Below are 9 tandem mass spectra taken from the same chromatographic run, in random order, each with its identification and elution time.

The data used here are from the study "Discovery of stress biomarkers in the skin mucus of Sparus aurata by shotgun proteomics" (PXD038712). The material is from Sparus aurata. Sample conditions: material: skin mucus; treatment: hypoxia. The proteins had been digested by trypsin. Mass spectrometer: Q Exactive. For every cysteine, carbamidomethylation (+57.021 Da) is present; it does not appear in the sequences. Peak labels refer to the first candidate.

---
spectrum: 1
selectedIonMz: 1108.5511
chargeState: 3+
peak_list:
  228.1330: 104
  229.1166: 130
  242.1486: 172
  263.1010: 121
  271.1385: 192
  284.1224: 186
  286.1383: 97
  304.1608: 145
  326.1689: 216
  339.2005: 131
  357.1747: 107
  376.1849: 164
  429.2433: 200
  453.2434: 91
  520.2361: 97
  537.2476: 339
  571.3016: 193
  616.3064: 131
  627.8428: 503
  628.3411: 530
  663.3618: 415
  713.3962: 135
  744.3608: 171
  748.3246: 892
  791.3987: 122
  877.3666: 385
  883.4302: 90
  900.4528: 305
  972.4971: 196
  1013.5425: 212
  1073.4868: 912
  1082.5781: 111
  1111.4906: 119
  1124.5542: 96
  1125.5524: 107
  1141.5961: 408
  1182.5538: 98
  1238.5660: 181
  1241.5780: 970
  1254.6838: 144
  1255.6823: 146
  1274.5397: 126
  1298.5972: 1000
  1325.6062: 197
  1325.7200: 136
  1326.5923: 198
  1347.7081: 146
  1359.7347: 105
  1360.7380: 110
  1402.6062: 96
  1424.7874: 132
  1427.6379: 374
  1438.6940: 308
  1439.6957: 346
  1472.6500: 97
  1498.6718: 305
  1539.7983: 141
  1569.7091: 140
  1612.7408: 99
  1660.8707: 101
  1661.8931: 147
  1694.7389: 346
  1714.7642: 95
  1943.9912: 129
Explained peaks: 304.1608 is y2 +ER, 520.2361 is y4 +SE, 748.3246 is y6 +PM, 877.3666 is y7 +E, 1073.4868 is y9 +PV, 537.2476 is y9 2+, 1241.5780 is y11 +PA, 1298.5972 is y12 +G, 1427.6379 is y13 +E, 1498.6718 is y14 +A, 1569.7091 is y15 +A, 616.3064 is b5, 744.3608 is b6 +Q, 900.4528 is b8 +GV, 1013.5425 is b9 +L, 1141.5961 is b10 +Q, 1254.6838 is b11 +L, 1325.7200 is b12 +A, 1424.7874 is b13 +V, 1539.7983 is b14 +D, 883.4302 is b8-NH3, 1124.5542 is b10-NH3, 228.1330 is internal NL, 229.1166 is internal VE, 242.1486 is internal LQ, 284.1224 is internal EGP, 286.1383 is internal AVD, 326.1689 is internal PVE, 357.1747 is internal AVDA, 453.2434 is internal PQNL, 1125.5524 is b10-NH3 13C, 1255.6823 is b11 13C
Call: YPQNLQGVLQLAVDAGSAAEGPAPVEPMSEER 90%
Elution time: 146.6 minutes

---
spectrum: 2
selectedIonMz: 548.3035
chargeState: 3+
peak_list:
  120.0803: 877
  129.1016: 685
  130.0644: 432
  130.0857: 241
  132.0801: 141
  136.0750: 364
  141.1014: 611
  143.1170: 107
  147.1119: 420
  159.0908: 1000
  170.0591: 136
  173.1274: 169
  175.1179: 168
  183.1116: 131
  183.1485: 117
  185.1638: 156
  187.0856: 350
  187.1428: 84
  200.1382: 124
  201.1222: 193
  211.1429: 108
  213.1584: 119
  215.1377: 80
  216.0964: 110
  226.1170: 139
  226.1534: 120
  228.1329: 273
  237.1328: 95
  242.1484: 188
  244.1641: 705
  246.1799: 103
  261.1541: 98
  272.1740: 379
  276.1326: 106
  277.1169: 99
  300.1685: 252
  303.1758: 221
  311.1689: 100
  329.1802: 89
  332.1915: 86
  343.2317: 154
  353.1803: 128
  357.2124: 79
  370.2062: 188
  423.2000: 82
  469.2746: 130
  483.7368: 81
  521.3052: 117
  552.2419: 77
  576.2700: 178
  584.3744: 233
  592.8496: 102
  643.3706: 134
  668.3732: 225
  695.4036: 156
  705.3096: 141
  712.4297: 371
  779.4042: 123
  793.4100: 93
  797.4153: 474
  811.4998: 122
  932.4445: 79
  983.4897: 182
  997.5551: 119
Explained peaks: 147.1119 is y1 +K, 244.1641 is y2 +P, 343.2317 is y3 +V, 584.3744 is y5 +LQ, 712.4297 is y6 +Q, 811.4998 is y7 +V, 228.1329 is b2 +LN, 329.1802 is b3 +T, 129.1016 is y1-H2O, 130.0857 is y1-NH3, 226.1534 is y2-H2O, 695.4036 is y6-NH3, 311.1689 is b3-H2O, 200.1382 is a2, 370.2062 is internal QLQ, 469.2746 is internal VQLQ, 159.0908 is immonium W
Call: LNTVSMWVQLQVPK 99%
Elution time: 136.5 minutes

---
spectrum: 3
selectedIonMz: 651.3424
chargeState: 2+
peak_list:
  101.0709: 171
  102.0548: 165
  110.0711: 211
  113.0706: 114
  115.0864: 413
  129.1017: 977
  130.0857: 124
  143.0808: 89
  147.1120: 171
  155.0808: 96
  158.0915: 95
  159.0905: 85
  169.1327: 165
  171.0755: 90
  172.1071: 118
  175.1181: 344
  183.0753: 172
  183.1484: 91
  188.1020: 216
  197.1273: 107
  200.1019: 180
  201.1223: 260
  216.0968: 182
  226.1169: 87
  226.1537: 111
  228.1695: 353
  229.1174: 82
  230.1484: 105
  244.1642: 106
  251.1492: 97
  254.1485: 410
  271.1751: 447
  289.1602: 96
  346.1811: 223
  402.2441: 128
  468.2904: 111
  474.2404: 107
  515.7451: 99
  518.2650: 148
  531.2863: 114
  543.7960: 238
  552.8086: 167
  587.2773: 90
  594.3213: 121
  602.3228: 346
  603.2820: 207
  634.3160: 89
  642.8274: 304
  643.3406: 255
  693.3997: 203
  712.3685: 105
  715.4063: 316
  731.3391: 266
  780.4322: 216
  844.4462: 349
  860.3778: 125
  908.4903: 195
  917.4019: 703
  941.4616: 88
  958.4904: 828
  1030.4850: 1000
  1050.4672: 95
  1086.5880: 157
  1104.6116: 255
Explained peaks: 175.1181 is y1 +R, 289.1602 is y2 +N, 402.2441 is y3 +L, 531.2863 is y4 +E, 602.3228 is y5 +A, 715.4063 is y6 +I, 844.4462 is y7 +E, 958.4904 is y8 +N, 1086.5880 is y9 +K, 543.7960 is y9 2+, 594.3213 is y10 2+ +T, 216.0968 is b2 +NT, 587.2773 is b5 +KNE, 158.0915 is y1-NH3, 941.4616 is y8-NH3, 188.1020 is a2, 642.8274 is prec-NH3 2+, 102.0548 is immonium E
Call: NTKNEIAELNR 99%
Elution time: 30.4 minutes

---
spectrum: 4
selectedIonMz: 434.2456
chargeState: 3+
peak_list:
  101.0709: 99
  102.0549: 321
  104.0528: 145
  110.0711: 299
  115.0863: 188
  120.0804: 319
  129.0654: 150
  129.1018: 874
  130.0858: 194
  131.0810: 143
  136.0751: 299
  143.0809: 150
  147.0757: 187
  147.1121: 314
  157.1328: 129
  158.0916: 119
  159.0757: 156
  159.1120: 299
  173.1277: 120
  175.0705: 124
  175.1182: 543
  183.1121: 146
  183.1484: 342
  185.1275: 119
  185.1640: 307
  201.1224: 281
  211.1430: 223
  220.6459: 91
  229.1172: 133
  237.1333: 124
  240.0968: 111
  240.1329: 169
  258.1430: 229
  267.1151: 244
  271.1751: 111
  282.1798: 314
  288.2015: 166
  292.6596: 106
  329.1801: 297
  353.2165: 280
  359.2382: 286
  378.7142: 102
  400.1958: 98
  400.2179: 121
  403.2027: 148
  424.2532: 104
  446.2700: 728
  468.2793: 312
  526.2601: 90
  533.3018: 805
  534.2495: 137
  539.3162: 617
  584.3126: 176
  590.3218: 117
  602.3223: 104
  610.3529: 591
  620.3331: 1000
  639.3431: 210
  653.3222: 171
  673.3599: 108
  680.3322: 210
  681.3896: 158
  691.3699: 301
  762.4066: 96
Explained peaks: 175.1182 is y1 +R, 288.2015 is y2 +L, 359.2382 is y3 +A, 446.2700 is y4 +S, 533.3018 is y5 +S, 620.3331 is y6 +S, 691.3699 is y7 +A, 762.4066 is y8 +A, 258.1430 is b2 +KE, 468.2793 is b4 +PI, 539.3162 is b5 +A, 610.3529 is b6 +A, 681.3896 is b7 +A, 158.0916 is y1-NH3, 271.1751 is y2-NH3, 602.3223 is y6-H2O, 673.3599 is y7-H2O, 240.1329 is b2-H2O, 115.0863 is internal AA-CO, 131.0810 is internal AS-CO, 143.0809 is internal AA, 147.0757 is internal SS-CO, 157.1328 is internal IA-CO, 159.0757 is internal AS, 175.0705 is internal SS, 183.1484 is internal PI-CO, 185.1275 is internal IA, 211.1430 is internal PI, 282.1798 is internal PIA, 353.2165 is internal PIAA, 424.2532 is internal PIAAA, 102.0549 is immonium E
Call: KEPIAAASSSALR 99%
Elution time: 33.5 minutes

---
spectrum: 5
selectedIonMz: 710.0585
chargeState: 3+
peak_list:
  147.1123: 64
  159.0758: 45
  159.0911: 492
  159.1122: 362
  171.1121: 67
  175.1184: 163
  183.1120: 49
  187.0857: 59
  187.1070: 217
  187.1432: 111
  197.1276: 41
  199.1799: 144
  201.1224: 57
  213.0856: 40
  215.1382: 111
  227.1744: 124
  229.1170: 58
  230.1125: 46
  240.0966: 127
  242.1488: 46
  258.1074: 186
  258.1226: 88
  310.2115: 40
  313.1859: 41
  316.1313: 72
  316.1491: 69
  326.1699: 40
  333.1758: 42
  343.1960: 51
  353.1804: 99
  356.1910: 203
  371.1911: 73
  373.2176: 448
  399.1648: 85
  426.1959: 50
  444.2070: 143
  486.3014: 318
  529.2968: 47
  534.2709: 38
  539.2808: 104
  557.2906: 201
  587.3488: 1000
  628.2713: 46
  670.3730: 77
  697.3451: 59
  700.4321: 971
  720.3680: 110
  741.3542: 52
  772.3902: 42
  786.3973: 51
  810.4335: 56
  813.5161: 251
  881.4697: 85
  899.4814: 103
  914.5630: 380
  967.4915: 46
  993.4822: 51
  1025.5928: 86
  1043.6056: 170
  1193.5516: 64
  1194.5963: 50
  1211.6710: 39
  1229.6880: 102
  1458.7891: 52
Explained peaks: 175.1184 is y1 +R, 373.2176 is y3 +PT, 486.3014 is y4 +L, 587.3488 is y5 +T, 700.4321 is y6 +I, 813.5161 is y7 +L, 914.5630 is y8 +T, 1043.6056 is y9 +E, 1229.6880 is y10 +W, 1458.7891 is y13 +SAA, 187.1070 is b2 +SV, 316.1491 is b3 +E, 444.2070 is b4 +Q, 557.2906 is b5 +L, 670.3730 is b6 +I, 899.4814 is b9 +SAA, 356.1910 is y3-NH3, 1025.5928 is y9-H2O, 1211.6710 is y10-H2O, 426.1959 is b4-H2O, 539.2808 is b5-H2O, 810.4335 is b8-H2O, 881.4697 is b9-H2O, 159.1122 is a2, 529.2968 is a5, 159.0758 is internal SA, 183.1120 is internal IS-H2O, 187.1432 is internal TL-CO, 197.1276 is internal TL-H2O, 199.1799 is internal LI-CO, 201.1224 is internal IS, 215.1382 is internal TL, 227.1744 is internal LI, 229.1170 is internal VE, 230.1125 is internal SAA, 240.0966 is internal EQ-H2O, 242.1488 is internal QL, 258.1074 is internal EQ, 258.1226 is internal AW, 343.1960 is internal ISAA, 353.1804 is internal EQL-H2O, 371.1911 is internal EQL, 159.0911 is immonium W
Call: SVEQLISAAWETLITLPTR 99%
Elution time: 157.7 minutes

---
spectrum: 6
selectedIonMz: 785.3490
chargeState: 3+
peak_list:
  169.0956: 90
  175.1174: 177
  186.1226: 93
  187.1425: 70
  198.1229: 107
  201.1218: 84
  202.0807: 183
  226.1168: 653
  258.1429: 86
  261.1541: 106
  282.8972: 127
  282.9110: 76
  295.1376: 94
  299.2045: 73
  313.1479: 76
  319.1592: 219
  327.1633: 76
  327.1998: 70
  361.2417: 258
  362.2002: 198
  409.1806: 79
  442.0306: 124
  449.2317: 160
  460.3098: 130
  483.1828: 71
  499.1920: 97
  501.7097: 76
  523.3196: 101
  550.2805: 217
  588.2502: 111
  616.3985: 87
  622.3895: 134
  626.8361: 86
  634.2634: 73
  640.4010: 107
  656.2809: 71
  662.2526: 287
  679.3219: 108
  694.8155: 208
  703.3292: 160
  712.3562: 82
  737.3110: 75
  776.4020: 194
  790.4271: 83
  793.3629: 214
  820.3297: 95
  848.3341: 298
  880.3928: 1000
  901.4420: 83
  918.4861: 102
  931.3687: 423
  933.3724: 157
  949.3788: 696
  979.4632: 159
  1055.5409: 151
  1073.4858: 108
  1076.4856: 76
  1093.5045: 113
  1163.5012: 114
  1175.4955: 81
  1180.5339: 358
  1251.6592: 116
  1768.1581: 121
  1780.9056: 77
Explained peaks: 261.1541 is y2 +NK, 362.2002 is y3 +T, 449.2317 is y4 +S, 550.2805 is y5 +T, 679.3219 is y6 +E, 793.3629 is y7 +N, 880.3928 is y8 +S, 979.4632 is y9 +V, 1093.5045 is y10 +N, 1180.5339 is y11 +S, 703.3292 is y13 2+ +PQ, 499.1920 is b4, 662.2526 is b5 +Y, 848.3341 is b6 +W, 949.3788 is b7 +T, 1076.4856 is y10-NH3, 1163.5012 is y11-NH3, 694.8155 is y13-NH3 2+, 931.3687 is b7-H2O, 634.2634 is a5, 198.1229 is internal PQ-CO, 202.0807 is internal SN, 226.1168 is internal PQ, 295.1376 is internal PQS-H2O, 313.1479 is internal PQS, 327.1633 is internal TPQ, 588.2502 is internal HYWT
Call: MTEHYWTPQSNVSNETSTNK 99%
Likely also present: KADSLHQSLSALGDK, charge 2, m/z 785.42; its peaks: 319.1592 is y3, 790.4271 is y8, 918.4861 is y9, 1055.5409 is y10, 1251.6592 is b12
Elution time: 54.9 minutes

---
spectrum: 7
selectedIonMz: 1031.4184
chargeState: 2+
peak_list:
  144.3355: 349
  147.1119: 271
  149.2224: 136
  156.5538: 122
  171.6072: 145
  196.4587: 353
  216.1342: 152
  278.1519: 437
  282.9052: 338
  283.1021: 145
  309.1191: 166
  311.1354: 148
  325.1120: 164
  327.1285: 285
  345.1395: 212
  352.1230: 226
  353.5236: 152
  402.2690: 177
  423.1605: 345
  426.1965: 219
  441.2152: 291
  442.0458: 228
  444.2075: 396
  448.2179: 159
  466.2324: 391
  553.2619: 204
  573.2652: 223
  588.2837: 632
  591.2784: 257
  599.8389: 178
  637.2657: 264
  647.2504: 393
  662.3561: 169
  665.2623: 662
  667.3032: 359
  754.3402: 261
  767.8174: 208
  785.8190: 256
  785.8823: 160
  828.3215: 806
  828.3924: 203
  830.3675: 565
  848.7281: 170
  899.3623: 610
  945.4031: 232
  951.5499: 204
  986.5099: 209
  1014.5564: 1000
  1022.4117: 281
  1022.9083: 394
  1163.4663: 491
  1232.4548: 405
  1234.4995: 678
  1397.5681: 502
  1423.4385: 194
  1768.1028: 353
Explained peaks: 147.1119 is y1 +K, 278.1519 is y2 +M, 466.2324 is y4 +ST, 553.2619 is y5 +S, 667.3032 is y7 +GG, 830.3675 is y8 +Y, 945.4031 is y9 +D, 1163.4663 is y11 +MS, 1234.4995 is y12 +A, 1397.5681 is y13 +Y, 767.8174 is y14 2+ +H, 283.1021 is b3 +[Gln->pyro-Glu]-QNG, 665.2623 is b7, 828.3215 is b8 +Y, 899.3623 is b9 +A, 1232.4548 is b12 +MSD, 448.2179 is y4-H2O, 352.1230 is b4-H2O, 423.1605 is b5-H2O, 647.2504 is b7-H2O, 637.2657 is a7, 1022.4117 is prec-H2O 2+, 1022.9083 is prec-NH3 2+
Call: [Gln->pyro-Glu]-QNGSASHYAMSDYGGSSTMK 99%
Elution time: 56.4 minutes

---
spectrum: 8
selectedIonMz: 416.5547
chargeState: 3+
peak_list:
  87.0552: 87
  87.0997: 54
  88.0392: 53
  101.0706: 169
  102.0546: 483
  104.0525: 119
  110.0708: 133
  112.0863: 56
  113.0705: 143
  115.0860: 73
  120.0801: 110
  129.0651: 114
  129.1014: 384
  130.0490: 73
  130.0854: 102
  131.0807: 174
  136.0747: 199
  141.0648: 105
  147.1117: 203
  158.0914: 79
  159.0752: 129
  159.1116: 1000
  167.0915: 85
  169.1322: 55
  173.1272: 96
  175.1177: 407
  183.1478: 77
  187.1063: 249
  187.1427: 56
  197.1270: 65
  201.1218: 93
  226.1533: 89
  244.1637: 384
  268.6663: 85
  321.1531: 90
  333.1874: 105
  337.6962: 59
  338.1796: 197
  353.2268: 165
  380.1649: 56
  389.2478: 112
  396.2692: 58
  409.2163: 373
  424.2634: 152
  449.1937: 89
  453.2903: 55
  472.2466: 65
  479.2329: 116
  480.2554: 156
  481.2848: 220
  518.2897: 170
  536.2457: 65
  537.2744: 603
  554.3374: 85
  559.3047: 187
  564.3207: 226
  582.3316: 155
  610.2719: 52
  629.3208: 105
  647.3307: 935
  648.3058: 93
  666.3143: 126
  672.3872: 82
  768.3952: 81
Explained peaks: 175.1177 is y1 +R, 338.1796 is y2 +Y, 409.2163 is y3 +A, 480.2554 is y4 +A, 537.2744 is y5 +G, 666.3143 is y6 +E, 353.2268 is b3 +RPV, 424.2634 is b4 +A, 481.2848 is b5 +G, 582.3316 is b6 +T, 768.3952 is b8 +EG, 158.0914 is y1-NH3, 321.1531 is y2-NH3, 648.3058 is y6-H2O, 564.3207 is b6-H2O, 396.2692 is a4, 453.2903 is a5, 554.3374 is a6, 102.0546 is immonium E, 112.0863 is immonium R-NH3, 136.0747 is immonium Y
Call: RPVAGTEGAAYR 99%
Elution time: 24.4 minutes

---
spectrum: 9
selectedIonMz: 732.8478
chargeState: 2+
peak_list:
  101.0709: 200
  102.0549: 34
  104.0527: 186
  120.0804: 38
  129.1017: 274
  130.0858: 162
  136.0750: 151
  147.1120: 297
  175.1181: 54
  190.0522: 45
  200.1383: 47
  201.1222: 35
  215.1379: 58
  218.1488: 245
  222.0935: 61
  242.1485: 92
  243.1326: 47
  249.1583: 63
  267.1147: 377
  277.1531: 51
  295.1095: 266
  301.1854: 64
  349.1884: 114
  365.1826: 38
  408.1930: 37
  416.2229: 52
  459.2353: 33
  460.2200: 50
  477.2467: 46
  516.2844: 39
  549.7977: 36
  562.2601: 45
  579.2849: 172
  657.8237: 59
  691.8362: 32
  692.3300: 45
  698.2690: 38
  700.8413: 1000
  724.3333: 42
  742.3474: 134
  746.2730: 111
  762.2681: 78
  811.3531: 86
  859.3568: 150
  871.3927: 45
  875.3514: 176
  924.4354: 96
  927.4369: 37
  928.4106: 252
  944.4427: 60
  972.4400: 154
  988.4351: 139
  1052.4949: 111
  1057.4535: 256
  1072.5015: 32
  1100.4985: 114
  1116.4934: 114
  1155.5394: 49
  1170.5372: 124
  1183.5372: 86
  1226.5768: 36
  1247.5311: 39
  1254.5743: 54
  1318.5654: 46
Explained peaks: 147.1120 is y1 +K, 218.1488 is y2 +A, 349.1884 is y3 +M, 477.2467 is y4 +Q, 516.2844 is y9 2+, 190.0522 is b1 +[Acetyl]-M[Oxidation], 762.2681 is b6, 875.3514 is b7 +L, 988.4351 is b8 +I, 1116.4934 is b9 +Q, 1247.5311 is b10 +M, 1318.5654 is b11 +A, 129.1017 is y1-H2O, 130.0858 is y1-NH3, 200.1383 is y2-H2O, 201.1222 is y2-NH3, 459.2353 is y4-H2O, 460.2200 is y4-NH3, 698.2690 is b6-CH4SO, 811.3531 is b7-CH4SO, 924.4354 is b8-CH4SO, 1052.4949 is b9-CH4SO, 1183.5372 is b10-CH4SO, 1254.5743 is b11-CH4SO, 700.8413 is prec-CH4SO 2+, 724.3333 is prec-NH3 2+, 101.0709 is immonium Q, 102.0549 is immonium E, 104.0527 is immonium M
Call: [Acetyl]-M[Oxidation]EDRGDLIQMAK 99%
Elution time: 74.4 minutes